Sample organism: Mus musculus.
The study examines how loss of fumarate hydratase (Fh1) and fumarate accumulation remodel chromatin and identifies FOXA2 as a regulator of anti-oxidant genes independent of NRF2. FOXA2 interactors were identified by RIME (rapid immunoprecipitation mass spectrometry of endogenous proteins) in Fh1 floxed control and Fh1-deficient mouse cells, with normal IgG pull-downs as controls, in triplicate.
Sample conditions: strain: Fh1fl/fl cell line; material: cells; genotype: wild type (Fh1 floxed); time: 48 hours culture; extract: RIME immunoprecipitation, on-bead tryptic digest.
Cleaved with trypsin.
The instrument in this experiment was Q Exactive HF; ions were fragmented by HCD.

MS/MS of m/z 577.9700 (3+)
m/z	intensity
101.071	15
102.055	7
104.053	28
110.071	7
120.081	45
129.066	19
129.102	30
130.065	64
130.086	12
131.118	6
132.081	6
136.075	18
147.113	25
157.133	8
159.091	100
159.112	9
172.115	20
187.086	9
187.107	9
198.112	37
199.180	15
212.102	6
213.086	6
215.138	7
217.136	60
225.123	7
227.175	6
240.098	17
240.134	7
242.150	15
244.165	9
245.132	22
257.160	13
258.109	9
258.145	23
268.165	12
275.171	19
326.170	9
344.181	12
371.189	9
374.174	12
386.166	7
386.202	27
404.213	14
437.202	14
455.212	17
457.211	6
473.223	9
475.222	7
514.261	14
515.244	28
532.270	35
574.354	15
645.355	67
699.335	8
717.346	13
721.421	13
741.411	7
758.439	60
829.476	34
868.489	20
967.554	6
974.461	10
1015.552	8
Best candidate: MLETK[+114.0317]WALLQEQK
Probability: 0.90
Modifications: glutarylation on K5
Calculated monoisotopic mass: 1730.8913 Da
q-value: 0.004
Protein: Keratin, type II cytoskeletal 7 (Krt7, Q9DCV7)
Position in protein: 112-124
Stretches of unproven order: M1-L2
Explained peaks: 159.091 is Imm-W, 645.355 is y5, 758.439 is y6, 217.136 is a2, 532.270 is y4, 829.476 is y7, 129.102 is y1-H2O, 515.244 is y4-NH3, 104.053 is Imm-M, 386.202 is y3-H2O, 147.113 is y1, 258.145 is y2-NH3, 245.132 is b2, 275.171 is y2, 455.212 is int(ETK[+114.0317]-H2O), 240.098 is int(QE-H2O), 242.150 is int(LQ), 101.071 is Imm-Q, 199.180 is int(LL-CO), 404.213 is y3, 514.261 is y4-H2O, 717.346 is b5, 257.160 is y2-H2O, 130.086 is y1-NH3, 344.181 is int(TK[+114.0317]), 374.174 is b3, 974.461 is b7, 371.189 is int(LQE), 258.109 is int(QE), 326.170 is int(TK[+114.0317]-H2O), 473.223 is int(ETK[+114.0317]), 699.335 is b5-H2O, 1015.552 is y8, 475.222 is b4, 741.411 is y6-NH3, 386.166 is int(QEQ), 102.055 is Imm-E, 227.175 is int(LL), 457.211 is b4-H2O